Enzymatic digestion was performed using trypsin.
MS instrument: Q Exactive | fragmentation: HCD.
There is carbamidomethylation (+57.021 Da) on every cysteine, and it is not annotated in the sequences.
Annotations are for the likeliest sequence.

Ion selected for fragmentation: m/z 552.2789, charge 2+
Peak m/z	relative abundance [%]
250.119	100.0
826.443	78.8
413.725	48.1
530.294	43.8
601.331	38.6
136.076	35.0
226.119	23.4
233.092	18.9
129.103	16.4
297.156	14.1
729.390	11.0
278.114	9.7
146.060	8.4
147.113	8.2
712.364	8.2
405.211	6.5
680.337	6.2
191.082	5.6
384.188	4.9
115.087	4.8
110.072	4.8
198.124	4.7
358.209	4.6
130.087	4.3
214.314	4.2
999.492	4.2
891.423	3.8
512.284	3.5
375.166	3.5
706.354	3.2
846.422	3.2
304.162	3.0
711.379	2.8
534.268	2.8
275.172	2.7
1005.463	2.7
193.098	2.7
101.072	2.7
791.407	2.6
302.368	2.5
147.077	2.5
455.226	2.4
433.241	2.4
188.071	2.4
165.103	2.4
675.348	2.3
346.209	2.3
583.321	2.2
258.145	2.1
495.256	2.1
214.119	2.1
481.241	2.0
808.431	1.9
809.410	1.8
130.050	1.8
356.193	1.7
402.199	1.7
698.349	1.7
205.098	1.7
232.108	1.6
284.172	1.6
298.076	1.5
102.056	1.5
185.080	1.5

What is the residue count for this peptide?
Length: 10 residues.

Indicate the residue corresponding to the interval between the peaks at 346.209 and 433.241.
A difference of 87.032 is observed; it matches serine (S), residue mass 87.032.

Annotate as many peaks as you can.
* 147.113 = y1 +K
* 275.172 = y2 +Q
* 346.209 = y3 +A
* 433.241 = y4 +S
* 530.294 = y5 +P
* 601.331 = y6 +A
* 729.390 = y7 +Q
* 826.443 = y8 +P
* 413.725 = y8++
* 495.256 = y9++ +Y
* 278.114 = b2 +NY
* 375.166 = b3 +P
* 129.103 = y1-H2O
* 130.087 = y1-NH3
* 258.145 = y2-NH3
* 512.284 = y5-H2O
* 583.321 = y6-H2O
* 711.379 = y7-H2O
* 712.364 = y7-NH3
* 356.193 = y7-H2O++
* 808.431 = y8-H2O
* 809.410 = y8-NH3
* 405.211 = y8-NH3++
* 250.119 = a2
* 198.124 = int(PQ-CO)
* 226.119 = int(PQ)
* 297.156 = int(PQA)
* 384.188 = int(QAPS)
* 481.241 = int(PQAPS)
* 101.072 = Q immonium
* 136.076 = Y immonium

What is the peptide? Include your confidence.
NYPQAPSAQK, almost certain, 99%

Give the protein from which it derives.
Outer membrane protein assembly factor BamD (comL, A0A128QRY2), residues 209 to 218 (not unique: other genes encoding it, 1).

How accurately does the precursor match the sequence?
Referenced to the computed m/z of 552.2776, the error is +2.3 ppm.

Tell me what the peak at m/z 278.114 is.
The ion at m/z 278.114 is b2, corresponding to the first 2 residues (NY), charge 1+.

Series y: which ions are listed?
y1, y2, y3, y4, y5, y6, y7, y8 and y9.